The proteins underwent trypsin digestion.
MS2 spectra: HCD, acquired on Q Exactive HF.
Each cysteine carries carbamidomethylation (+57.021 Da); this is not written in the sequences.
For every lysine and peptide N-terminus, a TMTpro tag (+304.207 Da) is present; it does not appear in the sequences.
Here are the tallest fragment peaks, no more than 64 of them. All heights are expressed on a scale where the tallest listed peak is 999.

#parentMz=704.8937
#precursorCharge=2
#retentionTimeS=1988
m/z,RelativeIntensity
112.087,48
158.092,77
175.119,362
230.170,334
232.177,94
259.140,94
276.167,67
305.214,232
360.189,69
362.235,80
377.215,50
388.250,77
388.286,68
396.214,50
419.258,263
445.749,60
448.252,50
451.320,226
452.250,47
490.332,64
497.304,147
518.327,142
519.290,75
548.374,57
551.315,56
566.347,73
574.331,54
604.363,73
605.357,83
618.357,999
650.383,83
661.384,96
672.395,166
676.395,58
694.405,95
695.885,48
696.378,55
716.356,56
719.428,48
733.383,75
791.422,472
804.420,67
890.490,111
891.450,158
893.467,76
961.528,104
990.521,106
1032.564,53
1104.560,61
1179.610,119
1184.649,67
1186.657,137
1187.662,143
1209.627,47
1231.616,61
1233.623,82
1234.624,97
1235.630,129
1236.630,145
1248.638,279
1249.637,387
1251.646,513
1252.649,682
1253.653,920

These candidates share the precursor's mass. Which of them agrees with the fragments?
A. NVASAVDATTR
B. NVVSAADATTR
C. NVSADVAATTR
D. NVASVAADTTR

NVSADVAATTR, candidate C.

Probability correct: 99%
Fragment matches: y6 = 618.357; b5 = 791.422; y1 = 175.119; b1 = 419.258; tag ion = 305.214; y9 = 891.450; b2 = 518.327; b6 = 890.490; y10 = 990.521; b7 = 961.528; y2-NH3 = 259.140; b3 = 605.357; y1-NH3 = 158.092; y5 = 519.290; y7 = 733.383; y3-NH3 = 360.189; y2 = 276.167; y8 = 804.420; a2 = 490.332; b4 = 676.395; y7-NH3 = 716.356; parent-NH3++ = 696.378; b8 = 1032.564; y4 = 448.252; y3 = 377.215; imm. R-NH3 = 112.087; parent-H2O++ = 695.885